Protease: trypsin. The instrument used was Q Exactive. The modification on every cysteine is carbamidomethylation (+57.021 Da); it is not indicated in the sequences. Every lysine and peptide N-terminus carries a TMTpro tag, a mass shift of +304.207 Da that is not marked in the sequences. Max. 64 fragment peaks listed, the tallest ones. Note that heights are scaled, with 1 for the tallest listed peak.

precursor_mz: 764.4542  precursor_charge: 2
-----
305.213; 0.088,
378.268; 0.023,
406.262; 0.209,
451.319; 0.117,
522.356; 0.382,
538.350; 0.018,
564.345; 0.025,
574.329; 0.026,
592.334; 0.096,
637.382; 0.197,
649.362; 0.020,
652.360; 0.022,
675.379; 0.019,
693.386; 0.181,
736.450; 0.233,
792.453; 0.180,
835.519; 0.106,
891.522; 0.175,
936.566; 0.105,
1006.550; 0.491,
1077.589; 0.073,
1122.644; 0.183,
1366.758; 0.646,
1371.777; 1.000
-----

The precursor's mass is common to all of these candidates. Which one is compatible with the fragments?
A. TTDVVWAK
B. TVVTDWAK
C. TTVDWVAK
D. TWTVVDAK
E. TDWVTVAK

Option D. Series b and y, matched ions: 6 for A, 6 for B, 6 for C, 14 for D and 6 for E.

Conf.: 0.99
Fragment ions:
  305.213 tag ion
  378.268 a1
  406.262 b1
  451.319 y1
  522.356 y2
  564.345 a2
  574.329 b2-H2O
  592.334 b2
  637.382 y3
  675.379 b3-H2O
  693.386 b3
  736.450 y4
  792.453 b4
  835.519 y5
  891.522 b5
  936.566 y6
  1006.550 b6
  1077.589 b7
  1122.644 y7